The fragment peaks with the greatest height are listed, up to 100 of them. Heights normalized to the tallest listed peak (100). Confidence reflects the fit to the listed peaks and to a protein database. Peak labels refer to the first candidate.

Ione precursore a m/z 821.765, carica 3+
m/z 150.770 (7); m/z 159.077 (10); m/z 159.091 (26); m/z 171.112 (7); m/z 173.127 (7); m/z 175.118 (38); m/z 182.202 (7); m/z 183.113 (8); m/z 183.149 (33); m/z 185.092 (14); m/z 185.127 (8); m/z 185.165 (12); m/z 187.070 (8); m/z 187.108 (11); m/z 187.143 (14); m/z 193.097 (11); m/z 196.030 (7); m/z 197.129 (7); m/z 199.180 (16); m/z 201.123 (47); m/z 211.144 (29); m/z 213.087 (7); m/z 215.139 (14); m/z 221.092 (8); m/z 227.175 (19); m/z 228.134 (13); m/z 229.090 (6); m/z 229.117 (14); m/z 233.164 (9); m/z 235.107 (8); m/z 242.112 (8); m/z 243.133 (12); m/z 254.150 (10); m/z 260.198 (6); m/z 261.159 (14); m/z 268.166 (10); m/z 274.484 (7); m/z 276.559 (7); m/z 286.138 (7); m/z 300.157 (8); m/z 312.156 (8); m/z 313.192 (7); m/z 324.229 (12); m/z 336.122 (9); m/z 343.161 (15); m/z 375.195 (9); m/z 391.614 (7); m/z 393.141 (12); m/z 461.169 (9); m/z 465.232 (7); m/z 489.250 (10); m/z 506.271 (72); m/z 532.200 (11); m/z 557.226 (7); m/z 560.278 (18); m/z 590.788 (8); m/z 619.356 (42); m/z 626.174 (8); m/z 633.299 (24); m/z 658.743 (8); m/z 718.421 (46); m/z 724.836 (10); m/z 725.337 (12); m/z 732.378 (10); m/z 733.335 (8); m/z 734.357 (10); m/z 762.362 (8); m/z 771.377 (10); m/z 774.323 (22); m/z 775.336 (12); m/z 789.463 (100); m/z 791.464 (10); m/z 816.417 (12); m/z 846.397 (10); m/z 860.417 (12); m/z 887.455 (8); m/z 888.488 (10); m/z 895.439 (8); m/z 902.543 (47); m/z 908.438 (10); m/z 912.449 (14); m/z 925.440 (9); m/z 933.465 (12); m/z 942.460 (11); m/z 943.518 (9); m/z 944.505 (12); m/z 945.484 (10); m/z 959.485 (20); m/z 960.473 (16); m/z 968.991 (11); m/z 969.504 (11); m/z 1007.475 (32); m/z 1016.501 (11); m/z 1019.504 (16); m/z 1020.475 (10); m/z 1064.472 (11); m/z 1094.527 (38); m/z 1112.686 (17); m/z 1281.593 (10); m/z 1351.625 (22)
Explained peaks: 175.118: y1 +R | 506.271: y4 +PSF | 619.356: y5 +L | 718.421: y6 +V | 789.463: y7 +A | 902.543: y8 +I | 1112.686: y10 +PL | 227.175: b2 +IL | 860.417: b8 | 959.485: b9 +V | 1016.501: b10 +G | 1351.625: b13 +YGD | 489.250: y4-17 | 771.377: b7-18 | 942.460: b9-17 | 199.180: a2 | 228.134: internal AVG | 300.157: internal EAV | 324.229: internal PLI | 393.141: internal GYGD
Candidate peptides:
- ILFNDGEAVGYGDPLIAVLPSFR [99%]
Modifications: none
Elemental formula: C115H175N27O33
Intensity explained: 36%
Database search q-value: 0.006
Measured neutral mass: 2462.273 Da
Residues whose order the peaks leave open: F3-A8, Y11-D13, P14-L15, P20-F22

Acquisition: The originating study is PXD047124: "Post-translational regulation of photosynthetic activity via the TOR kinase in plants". organism=Nicotiana benthamiana. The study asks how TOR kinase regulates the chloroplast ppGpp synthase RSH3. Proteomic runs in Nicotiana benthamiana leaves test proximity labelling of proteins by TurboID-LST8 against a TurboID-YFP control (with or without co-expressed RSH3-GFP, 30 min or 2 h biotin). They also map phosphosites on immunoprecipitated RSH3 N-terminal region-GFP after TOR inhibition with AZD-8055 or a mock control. Experimental condition: material: leaf; treatment: biotin labelling; time: 30 min; extract: streptavidin enrichment of biotinylated proteins. Enzymatic digestion was performed using trypsin. Tandem mass spectra were obtained on Q Exactive by means of HCD fragmentation.